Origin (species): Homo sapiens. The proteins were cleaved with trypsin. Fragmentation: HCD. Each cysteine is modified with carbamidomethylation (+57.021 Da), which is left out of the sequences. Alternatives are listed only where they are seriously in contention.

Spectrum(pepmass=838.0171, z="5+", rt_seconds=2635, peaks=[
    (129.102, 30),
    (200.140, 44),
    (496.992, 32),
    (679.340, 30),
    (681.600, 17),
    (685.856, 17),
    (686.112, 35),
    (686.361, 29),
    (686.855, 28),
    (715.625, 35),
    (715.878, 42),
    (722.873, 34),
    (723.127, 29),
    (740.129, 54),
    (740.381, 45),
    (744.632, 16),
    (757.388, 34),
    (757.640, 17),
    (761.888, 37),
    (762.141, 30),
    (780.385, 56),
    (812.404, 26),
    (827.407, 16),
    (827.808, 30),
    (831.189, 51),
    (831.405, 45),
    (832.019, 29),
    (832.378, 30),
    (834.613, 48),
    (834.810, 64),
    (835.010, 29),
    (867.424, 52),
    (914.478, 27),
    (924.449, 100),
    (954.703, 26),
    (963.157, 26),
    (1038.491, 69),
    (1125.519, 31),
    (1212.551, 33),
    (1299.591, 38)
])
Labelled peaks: 200.140 (a2), 679.340 (y5), 780.385 (y6), 834.613 (prec-NH3^5+), 834.810 (prec-NH3^5+ isotope), 835.010 (prec-NH3^5+ 2nd isotope), 867.424 (y7), 924.449 (y8), 963.157 (b26^3+), 1038.491 (y9), 1125.519 (y10), 1212.551 (y11), 1299.591 (y12)
Leading candidate: NLKANSPNRKISSTAFGRQLMHSSNFSSSNGSTEDLFR
Confidence: uncertain
Other candidates: none found